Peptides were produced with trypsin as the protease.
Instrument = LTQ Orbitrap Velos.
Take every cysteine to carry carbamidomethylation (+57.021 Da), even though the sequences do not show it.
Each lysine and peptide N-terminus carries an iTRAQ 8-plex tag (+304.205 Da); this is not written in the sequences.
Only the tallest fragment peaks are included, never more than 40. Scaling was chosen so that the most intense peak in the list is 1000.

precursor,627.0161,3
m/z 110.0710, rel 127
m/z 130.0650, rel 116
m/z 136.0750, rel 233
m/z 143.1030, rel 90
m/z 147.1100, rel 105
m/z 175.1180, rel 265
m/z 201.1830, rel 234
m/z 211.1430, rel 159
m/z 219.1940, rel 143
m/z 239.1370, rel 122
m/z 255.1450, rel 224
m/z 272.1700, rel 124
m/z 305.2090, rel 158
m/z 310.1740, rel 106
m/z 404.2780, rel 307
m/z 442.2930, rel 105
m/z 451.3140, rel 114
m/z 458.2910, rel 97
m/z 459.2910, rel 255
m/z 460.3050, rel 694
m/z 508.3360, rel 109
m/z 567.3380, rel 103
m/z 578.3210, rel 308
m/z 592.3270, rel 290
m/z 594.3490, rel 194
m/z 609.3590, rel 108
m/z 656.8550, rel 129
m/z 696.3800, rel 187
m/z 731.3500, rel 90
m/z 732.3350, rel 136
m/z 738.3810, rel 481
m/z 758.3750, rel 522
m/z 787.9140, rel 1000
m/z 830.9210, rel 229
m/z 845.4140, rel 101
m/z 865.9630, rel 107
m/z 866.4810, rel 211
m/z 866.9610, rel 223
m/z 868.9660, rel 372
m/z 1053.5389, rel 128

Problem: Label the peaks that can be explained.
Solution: 175.1180 [y1+ +R] | 272.1700 [y2+ +P] | 758.3750 [y8+] | 592.3270 [y12++] | 656.8550 [y13++ +E] | 738.3810 [y14++ +Y] | 404.2780 [b1+ +V] | 567.3380 [b2+ +Y] | 696.3800 [b3+ +E] | 866.4810 [b5+ +LG] | 255.1450 [y2-NH3+] | 1053.5389 [y11-NH3+] | 136.0750 [imm(Y)] | 305.2090 [tag ion]

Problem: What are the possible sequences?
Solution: VYELGVRPGSSASPR [very high, 99%]

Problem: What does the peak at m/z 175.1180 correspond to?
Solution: The peak at m/z 175.1180 is assigned to y1+, which represents the last residue (R), charge 1+.

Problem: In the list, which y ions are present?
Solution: y1, y2, y8, y12, y13 and y14.

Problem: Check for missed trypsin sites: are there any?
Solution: No site was missed.